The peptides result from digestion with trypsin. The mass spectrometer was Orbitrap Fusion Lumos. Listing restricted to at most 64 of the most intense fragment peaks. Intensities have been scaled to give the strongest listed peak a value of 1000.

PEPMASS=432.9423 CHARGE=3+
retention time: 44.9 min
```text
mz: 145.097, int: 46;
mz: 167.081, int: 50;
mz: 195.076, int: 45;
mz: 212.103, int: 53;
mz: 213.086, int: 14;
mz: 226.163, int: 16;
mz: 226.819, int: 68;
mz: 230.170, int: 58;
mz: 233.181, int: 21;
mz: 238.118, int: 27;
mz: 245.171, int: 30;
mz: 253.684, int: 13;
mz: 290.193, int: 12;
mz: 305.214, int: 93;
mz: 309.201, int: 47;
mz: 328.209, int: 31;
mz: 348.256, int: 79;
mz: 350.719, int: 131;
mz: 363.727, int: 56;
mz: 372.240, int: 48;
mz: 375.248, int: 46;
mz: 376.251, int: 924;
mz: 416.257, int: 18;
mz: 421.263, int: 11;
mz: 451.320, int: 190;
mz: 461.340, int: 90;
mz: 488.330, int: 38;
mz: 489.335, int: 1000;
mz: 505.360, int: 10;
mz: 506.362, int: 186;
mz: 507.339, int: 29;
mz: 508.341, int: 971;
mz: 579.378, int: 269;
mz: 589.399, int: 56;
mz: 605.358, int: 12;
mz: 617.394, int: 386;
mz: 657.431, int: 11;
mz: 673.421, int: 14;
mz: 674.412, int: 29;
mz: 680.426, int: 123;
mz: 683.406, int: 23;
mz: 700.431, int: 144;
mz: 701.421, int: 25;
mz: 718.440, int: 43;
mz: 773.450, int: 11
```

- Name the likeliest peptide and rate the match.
  (tmtpro)-ALQTAGK(tmtpro)
Estimated probability: 99%

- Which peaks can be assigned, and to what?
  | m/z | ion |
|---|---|
| 226.163 | y1^2 |
| 290.193 | y3^2 |
| 305.214 | intact tag |
| 348.256 | a1 |
| 376.251 | b1 |
| 451.320 | y1 |
| 461.340 | a2 |
| 489.335 | b2 |
| 508.341 | y2 |
| 579.378 | y3 |
| 589.399 | a3 |
| 617.394 | b3 |
| 680.426 | y4 |
| 700.431 | b4-18 |
| 701.421 | b4-17 |
| 718.440 | b4 |

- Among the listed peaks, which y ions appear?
  y1, y2, y3 and y4.

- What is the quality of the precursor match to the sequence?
  With a calculated m/z of 432.9426, the error comes to -0.6 ppm.

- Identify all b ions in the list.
  b1, b2, b3 and b4.

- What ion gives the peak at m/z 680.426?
  m/z 680.426 = y4; the last 4 residues (TAGK), charge 1+.